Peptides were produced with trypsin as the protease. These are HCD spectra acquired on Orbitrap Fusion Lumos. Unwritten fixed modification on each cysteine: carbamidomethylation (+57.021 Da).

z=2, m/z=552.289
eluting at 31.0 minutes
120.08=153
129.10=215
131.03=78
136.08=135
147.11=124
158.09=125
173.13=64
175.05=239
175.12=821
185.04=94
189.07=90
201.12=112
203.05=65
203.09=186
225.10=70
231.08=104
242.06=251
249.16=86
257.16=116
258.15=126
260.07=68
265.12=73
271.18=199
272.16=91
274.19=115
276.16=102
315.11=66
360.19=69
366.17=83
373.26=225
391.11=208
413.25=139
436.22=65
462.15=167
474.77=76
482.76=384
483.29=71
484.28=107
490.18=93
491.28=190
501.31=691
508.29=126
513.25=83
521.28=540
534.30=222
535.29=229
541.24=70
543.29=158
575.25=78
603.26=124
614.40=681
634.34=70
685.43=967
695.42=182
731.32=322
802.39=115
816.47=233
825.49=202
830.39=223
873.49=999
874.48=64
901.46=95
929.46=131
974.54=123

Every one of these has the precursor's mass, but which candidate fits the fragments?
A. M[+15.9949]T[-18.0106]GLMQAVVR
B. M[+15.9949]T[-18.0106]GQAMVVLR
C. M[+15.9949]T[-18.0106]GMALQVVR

M[+15.9949]T[-18.0106]GMALQVVR, listed as C.

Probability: 90%
Fragment ions:
m/z 873.49: y8
m/z 685.43: y6
m/z 175.12: y1
m/z 501.31: y4
m/z 614.40: y5
m/z 731.32: b7
m/z 816.47: y7
m/z 373.26: y3
m/z 830.39: b8
m/z 203.09: a2
m/z 543.29: precursor-H2O++
m/z 929.46: b9
m/z 158.09: y1-NH3
m/z 603.26: b6
m/z 257.16: y2-NH3
m/z 274.19: y2
m/z 484.28: y4-NH3
m/z 231.08: b2
m/z 901.46: a9
m/z 490.18: b5
m/z 189.07: internal GM